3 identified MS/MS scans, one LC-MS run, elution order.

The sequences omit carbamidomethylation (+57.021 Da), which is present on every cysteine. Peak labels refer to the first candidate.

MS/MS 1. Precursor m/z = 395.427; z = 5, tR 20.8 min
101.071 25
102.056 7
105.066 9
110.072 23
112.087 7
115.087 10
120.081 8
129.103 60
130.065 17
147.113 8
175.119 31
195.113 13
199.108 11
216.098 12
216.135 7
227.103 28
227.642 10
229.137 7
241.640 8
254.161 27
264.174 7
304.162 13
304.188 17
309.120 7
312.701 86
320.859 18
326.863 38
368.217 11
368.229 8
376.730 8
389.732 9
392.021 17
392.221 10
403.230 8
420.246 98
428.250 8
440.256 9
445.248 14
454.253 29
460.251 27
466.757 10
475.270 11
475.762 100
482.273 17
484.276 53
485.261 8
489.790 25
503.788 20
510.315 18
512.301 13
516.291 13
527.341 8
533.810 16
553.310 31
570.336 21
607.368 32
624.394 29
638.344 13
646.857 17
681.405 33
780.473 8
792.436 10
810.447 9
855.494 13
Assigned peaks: y1 +R at 175.119, y4 +PRV at 527.341, y4^2 at 264.174, y5 +P at 624.394, y5^2 at 312.701, y6^2 +Q at 376.730, y7^2 +S at 420.246, y8^2 +Q at 484.276, y9^2 +V at 533.810, y11^2 +PE at 646.857, b2 +PR at 254.161, b4 +VE at 482.273, b4^2 at 241.640, b5 +A at 553.310, b6 +K at 681.405, b7^2 +P at 389.732, b8^2 +E at 454.253, b9^2 +V at 503.788, y4-NH3 at 510.315, y5-NH3 at 607.368, y5-NH3^2 at 304.188, y6-NH3^2 at 368.217, y8-H2O^2 at 475.270, y8-NH3^2 at 475.762, y11-NH3^2 at 638.344, b8-H2O^2 at 445.248, parent-NH3^5 at 392.021, internal PP at 195.113, internal PE-CO at 199.108, internal QS at 216.098, internal PE at 227.103, internal VEAK at 428.250, imm(Q) at 101.071, imm(E) at 102.056, imm(R-NH3) at 112.087, parent-NH3^5 13C at 392.221
Possible identities:
1. PRVEAKPEVQSQPPRVR | 99%

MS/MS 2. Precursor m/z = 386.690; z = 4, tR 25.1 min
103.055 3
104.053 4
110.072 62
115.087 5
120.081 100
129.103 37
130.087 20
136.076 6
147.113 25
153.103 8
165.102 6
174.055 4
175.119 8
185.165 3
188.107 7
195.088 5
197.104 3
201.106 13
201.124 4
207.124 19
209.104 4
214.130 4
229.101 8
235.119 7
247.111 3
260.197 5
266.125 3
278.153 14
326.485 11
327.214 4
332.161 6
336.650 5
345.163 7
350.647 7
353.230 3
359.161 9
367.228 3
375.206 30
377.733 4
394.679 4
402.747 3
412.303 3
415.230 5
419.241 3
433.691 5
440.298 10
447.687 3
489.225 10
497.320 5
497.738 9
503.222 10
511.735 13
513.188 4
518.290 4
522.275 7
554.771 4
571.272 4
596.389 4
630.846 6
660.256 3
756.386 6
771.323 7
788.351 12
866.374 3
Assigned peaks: y1 +K at 147.113, y2 +M at 278.153, y3 +P at 375.206, y3^2 at 188.107, y4 +F at 522.275, y6 +PH at 756.386, y10^2 at 554.771, b6^2 at 359.161, b7 +A at 788.351, b7^2 at 394.679, b9^2 +PH at 511.735, y1-H2O at 129.103, y1-NH3 at 130.087, b6-NH3^2 at 350.647, b7-NH3 at 771.323, b9-NH3^2 at 503.222, internal GH at 195.088, internal PM-CO at 201.106, internal PH-CO at 207.124, internal HA at 209.104, internal PM at 229.101, internal PH at 235.119, internal GHA at 266.125, imm(M) at 104.053, imm(H) at 110.072, imm(F) at 120.081
Possible identities:
1. KFCSGHAPHFPMK | 99%

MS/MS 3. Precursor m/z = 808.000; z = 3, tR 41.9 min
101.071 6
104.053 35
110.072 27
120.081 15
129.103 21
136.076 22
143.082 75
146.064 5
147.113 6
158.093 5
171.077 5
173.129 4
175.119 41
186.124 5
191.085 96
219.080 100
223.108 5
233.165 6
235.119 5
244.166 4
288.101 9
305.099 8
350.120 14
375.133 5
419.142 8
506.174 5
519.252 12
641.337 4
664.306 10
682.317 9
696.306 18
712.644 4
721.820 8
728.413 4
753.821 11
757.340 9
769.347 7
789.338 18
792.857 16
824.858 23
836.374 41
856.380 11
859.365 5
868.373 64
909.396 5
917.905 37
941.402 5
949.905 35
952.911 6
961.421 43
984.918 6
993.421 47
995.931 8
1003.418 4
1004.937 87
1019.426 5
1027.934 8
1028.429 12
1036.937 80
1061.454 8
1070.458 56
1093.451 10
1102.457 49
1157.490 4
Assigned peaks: y12^2 at 696.306, y13^2 +D at 753.821, y14^2 +A at 789.338, y15^2 +A at 824.858, y16^2 +S at 868.373, y17^2 +Y at 949.905, y18^2 +S at 993.421, y19^2 +S at 1036.937, y20^2 +M at 1102.457, b2 +SM at 219.080, b3 +M at 350.120, y16-H2O^2 at 859.365, y19-H2O^2 at 1027.934, y19-NH3^2 at 1028.429, y20-H2O^2 at 1093.451, b4-H2O at 419.142, b5-H2O at 506.174, a2 at 191.085, internal AA at 143.082, imm(M) at 104.053, imm(Y) at 136.076
Possible identities:
1. SMMSSYSAADRSMMSSYTADRS | 90%

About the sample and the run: Derived from Homo sapiens. Experimental condition: strain: HEK293; material: cells; fraction: 04. Spectra were acquired by HCD fragmentation.